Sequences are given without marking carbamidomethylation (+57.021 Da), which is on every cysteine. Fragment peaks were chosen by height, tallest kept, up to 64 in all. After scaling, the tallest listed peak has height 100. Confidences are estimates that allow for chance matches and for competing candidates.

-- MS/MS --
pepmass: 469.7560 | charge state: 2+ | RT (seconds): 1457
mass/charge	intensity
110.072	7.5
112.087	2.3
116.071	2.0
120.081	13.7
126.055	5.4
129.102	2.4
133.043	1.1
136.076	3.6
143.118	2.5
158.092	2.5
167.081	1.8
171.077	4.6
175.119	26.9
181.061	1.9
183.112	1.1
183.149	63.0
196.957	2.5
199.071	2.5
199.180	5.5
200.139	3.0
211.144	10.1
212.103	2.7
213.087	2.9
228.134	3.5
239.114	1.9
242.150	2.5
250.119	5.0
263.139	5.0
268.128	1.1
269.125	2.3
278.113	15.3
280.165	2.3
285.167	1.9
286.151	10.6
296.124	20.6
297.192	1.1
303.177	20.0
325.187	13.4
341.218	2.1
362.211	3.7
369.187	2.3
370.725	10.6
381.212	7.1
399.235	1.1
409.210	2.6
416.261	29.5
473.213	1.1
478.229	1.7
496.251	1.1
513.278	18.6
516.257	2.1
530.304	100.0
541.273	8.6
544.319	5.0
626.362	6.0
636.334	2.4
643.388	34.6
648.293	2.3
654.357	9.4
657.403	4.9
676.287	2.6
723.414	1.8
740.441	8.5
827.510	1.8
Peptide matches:
1. (-17.03)-QSPINLQR | secure, 99%
Formula: C40H67N13O13
Explained intensity: 79%
Backbone bonds with an ion: 6 of 7
From protein: Carbonic anhydrase 6 (CA6, P23280)
Location: 47-54
Species: Homo sapiens
Measured neutral mass: 937.497 Da
Fragment ions: {"y1": 175.119, "y2": 303.177, "y3": 416.261, "y4": 530.304, "y5": 643.388, "y6": 740.441, "y6²⁺": 370.725, "b2": 199.071, "b3": 296.124, "b4": 409.210, "b6": 636.334, "y1-NH3": 158.092, "y2-H2O": 285.167, "y2-NH3": 286.151, "y3-NH3": 399.235, "y4-NH3": 513.278, "y5-NH3": 626.362, "y6-NH3": 723.414, "y6-NH3²⁺": 362.211, "b2-H2O": 181.061, "b3-H2O": 278.113, "a2": 171.077, "a3": 268.128, "a4": 381.212, "int(PI-CO)": 183.149, "int(IN-CO)": 200.139, "int(PI)": 211.144, "int(IN)": 228.134, "int(LQ)": 242.150, "int(PIN)": 325.187, "int(INL)": 341.218, "immonium R-NH3": 112.087}

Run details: Species: Homo sapiens. The study asks whether elexacaftor/tezacaftor/ivacaftor (ETI) modulator therapy shifts the cystic fibrosis sputum proteome toward health. Sputum from people with cystic fibrosis was sampled before and after starting ETI and compared with sputum from healthy volunteers and with repeat samples from patients not eligible for ETI, using label-free proteomics. Sample details: material: sputum. The digest was prepared with trypsin. Spectra from Q Exactive HF.